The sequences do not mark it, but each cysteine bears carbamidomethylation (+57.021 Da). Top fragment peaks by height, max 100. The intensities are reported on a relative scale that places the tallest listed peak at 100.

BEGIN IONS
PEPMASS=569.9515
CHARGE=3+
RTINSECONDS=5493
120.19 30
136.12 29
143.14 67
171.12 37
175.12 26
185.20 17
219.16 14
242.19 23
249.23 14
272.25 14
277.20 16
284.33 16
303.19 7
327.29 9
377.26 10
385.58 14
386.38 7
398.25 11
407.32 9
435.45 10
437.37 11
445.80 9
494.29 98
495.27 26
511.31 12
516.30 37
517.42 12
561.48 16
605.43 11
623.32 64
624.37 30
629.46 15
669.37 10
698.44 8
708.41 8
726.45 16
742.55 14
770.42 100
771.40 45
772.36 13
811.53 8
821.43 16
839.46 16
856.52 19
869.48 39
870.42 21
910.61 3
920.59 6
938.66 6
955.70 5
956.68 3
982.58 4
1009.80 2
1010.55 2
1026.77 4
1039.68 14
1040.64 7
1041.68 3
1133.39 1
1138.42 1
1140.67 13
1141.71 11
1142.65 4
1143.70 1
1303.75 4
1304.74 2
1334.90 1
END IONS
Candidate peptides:
1) GLAYYTGIVFEGFDR (0.99)
Modified residues: none
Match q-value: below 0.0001
Observed mass: 1706.833 Da
Order not fixed by the main ion series: G1-L2, F13-D14
Matched peaks:
  120.19 immonium F
  136.12 immonium Y
  143.14 a2
  171.12 b2
  175.12 y1
  219.16 y3++
  242.19 b3
  272.25 y2-H2O
  303.19 y5-H2O++
  377.26 a4
  435.45 y7++
  437.37 y3
  494.29 y4
  495.27 y4 iso1
  511.31 y9-H2O++
  623.32 y5
  624.37 y5 iso1
  669.37 b6
  708.41 b7-H2O
  726.45 b7
  770.42 y6
  771.40 y6 iso1
  821.43 b8-H2O
  839.46 b8
  869.48 y7
  870.42 y7 iso1
  920.59 b9-H2O
  938.66 b9
  982.58 y8
  1039.68 y9
  1040.64 y9 iso1
  1140.67 y10
  1141.71 y10 iso1
  1303.75 y11
  1304.74 y11 iso1

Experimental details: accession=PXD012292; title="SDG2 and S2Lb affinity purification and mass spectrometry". This one is from Arabidopsis thaliana. Enzyme: trypsin. Spectra from Orbitrap Fusion. MS2 resolution: low (0.5 m/z tolerance).